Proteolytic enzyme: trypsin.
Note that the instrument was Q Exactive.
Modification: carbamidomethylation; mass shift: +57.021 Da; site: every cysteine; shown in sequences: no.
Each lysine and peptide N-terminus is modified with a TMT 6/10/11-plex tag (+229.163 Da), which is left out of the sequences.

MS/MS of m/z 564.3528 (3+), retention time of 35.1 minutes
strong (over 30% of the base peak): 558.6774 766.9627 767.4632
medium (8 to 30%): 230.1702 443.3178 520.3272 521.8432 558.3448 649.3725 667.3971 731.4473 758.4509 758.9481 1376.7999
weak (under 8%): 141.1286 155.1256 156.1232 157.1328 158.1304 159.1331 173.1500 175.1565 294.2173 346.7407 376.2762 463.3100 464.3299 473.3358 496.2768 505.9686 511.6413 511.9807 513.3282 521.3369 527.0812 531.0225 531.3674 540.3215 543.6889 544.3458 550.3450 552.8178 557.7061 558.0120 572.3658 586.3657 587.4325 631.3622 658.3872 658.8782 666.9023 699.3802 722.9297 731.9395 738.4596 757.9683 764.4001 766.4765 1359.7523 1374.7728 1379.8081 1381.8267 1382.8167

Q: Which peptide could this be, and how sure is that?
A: KIARDEGSK (prob. 0.99)

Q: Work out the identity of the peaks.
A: 230.1702 tag ion, 294.2173 b1++, 376.2762 y1+, 463.3100 y2+, 464.3299 b4++, 496.2768 y7++, 513.3282 b5-NH3++, 520.3272 y3+, 521.8432 b5++, 552.8178 y8++, 558.3448 precursor-H2O+++, 558.6774 precursor-NH3+++, 586.3657 b6++, 587.4325 b1+, 631.3622 y4-H2O+, 649.3725 y4+, 658.3872 b8++, 764.4001 y5+

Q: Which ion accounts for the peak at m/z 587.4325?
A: m/z 587.4325 is identified as b1+, representing the first residue (K), charge 1+.